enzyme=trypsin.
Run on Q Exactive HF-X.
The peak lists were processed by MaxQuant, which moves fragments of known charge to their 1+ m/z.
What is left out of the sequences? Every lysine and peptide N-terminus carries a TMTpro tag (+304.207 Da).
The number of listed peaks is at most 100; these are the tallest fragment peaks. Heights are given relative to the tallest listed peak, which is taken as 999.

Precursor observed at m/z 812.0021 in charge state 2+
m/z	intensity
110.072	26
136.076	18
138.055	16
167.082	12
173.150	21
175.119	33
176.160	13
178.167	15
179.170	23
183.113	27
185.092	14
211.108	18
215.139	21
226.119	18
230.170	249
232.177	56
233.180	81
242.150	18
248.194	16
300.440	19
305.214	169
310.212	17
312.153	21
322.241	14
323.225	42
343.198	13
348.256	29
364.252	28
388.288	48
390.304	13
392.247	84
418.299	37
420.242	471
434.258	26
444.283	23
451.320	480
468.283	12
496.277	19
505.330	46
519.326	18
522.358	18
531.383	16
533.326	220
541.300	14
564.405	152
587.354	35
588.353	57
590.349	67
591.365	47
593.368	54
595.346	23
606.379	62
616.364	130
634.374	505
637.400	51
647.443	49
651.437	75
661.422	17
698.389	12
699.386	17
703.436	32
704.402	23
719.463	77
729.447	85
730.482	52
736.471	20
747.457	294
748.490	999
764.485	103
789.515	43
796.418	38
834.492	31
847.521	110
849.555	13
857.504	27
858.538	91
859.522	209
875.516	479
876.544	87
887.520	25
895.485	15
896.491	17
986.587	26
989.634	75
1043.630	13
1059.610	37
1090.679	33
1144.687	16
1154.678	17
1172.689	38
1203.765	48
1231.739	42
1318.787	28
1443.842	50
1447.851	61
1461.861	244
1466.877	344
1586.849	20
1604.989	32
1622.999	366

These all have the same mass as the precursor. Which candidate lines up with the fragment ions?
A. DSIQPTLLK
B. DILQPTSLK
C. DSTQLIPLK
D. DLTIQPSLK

Option D.

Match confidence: 0.99
Assignments:
748.490,y4+
634.374,b3+
451.320,y1+
875.516,b5+
420.242,b1+
1622.999,p+
747.457,b4+
533.326,b2+
859.522,y5-NH3+
305.214,whole tag
564.405,y2+
616.364,b3-H2O+
847.521,a5+
858.538,y5-H2O+
876.544,y5+
729.447,b4-H2O+
392.247,a1+
719.463,a4+
989.634,y6+
651.437,y3+
606.379,a3+
730.482,y4-H2O+
1203.765,y8+
505.330,a2+
1172.689,b8+
1059.610,b7+
1090.679,y7+
857.504,b5-H2O+
215.139,int. LT
242.150,int. IQ
226.119,int. QP
1154.678,b8-H2O+
1144.687,a8+
185.092,int. PS
343.198,int. TIQ
167.082,int. PS-H2O